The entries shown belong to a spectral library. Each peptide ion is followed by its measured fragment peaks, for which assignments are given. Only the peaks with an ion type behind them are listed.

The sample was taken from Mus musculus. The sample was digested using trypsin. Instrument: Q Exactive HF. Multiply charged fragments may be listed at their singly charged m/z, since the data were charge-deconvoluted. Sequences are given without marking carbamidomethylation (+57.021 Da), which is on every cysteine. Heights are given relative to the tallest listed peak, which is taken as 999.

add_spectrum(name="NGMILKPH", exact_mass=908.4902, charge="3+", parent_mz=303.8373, m_z=[104.053, 110.072, 156.077, 182.603, 191.118, 235.119, 247.658, 253.130, 381.225, 494.309, 607.393, 738.434], relInt=[108, 182, 443, 48, 261, 365, 156, 999, 209, 277, 238, 47], assignment=["imm M", "imm H", "y_1", "y_3-NH3²⁺", "y_3²⁺", "y_2-H2O", "y_4²⁺", "y_2", "y_3", "y_4", "y_5", "y_6"])
Confidence: 99%